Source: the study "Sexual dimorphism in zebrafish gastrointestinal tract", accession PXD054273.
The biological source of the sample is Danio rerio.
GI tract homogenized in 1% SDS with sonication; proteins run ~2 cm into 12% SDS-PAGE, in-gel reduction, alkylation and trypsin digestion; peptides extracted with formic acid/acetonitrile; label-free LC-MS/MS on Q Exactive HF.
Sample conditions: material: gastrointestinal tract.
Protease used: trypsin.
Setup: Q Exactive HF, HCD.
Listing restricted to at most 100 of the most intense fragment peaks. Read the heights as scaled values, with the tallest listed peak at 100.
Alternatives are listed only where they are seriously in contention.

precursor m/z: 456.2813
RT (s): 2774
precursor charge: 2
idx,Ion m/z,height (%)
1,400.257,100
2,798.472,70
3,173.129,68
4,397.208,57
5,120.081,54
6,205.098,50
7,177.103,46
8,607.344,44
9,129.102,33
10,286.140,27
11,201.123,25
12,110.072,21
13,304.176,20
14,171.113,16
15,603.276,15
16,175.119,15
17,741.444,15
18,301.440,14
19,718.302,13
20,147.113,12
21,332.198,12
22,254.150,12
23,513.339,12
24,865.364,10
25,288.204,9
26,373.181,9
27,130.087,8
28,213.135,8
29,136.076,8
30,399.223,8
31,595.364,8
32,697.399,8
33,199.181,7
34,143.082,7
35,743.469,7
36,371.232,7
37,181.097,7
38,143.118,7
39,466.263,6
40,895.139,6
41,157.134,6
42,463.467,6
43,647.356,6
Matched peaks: 147.11 [y1 +K] | 400.26 [y4 +PGV] | 513.34 [y5 +I] | 741.44 [y7 +DL] | 371.23 [y7++] | 798.47 [y8 +G] | 171.11 [b2 +IG] | 286.14 [b3 +D] | 399.22 [b4 +L] | 129.10 [y1-H2O] | 130.09 [y1-NH3] | 143.12 [a2] | 254.15 [int. PGV]
Top candidate: IGDLIPGVK 0.99
Chemical formula: C42H74N10O12
Calculated mass: 910.5488 Da
Intensity explained: 36%
Bond coverage: 6 of 8
From protein: Monocarboxylate transporter 8 (slc16a2, G8XYX6)
Protein positions: 364-372
Protein's organism: Danio rerio
Precursor neutral mass: 910.548 Da
Order not fixed by the main ion series: P6-V8